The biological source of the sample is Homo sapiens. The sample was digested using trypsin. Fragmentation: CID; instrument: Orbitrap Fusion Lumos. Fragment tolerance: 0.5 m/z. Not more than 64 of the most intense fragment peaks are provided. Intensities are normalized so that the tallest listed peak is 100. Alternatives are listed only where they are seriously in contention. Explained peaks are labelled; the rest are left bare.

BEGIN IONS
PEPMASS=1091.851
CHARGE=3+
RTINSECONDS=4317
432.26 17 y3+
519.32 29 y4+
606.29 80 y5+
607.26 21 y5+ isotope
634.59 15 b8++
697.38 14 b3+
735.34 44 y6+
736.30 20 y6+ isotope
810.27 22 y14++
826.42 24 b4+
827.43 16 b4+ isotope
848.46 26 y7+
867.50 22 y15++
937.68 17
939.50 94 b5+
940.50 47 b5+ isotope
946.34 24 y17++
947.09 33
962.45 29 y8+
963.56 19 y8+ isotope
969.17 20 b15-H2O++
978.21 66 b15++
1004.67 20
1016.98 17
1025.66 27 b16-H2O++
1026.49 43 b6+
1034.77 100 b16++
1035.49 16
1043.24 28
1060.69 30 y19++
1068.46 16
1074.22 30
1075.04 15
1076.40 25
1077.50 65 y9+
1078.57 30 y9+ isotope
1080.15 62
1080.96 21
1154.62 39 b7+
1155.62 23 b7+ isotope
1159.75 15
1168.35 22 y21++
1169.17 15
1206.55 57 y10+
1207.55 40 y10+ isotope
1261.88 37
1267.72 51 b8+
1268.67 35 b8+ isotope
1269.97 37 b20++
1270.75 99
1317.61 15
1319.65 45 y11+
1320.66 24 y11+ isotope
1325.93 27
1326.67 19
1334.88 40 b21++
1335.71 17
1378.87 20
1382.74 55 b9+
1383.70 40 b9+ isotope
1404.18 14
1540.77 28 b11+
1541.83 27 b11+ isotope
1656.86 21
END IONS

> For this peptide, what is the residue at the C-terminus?
Arginine, i.e. R.

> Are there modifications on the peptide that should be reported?
Yes (a TMTpro tag on the N-terminus).

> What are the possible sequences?
(+304.21)-QYTEISQLDGTDGNQLEDNLESSEQR (0.99)

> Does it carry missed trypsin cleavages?
There are none.

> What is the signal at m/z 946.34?
At m/z 946.34 the ion is y17++, which denotes the last 17 residues (GTDGNQLEDNLESSEQR), charge 2+.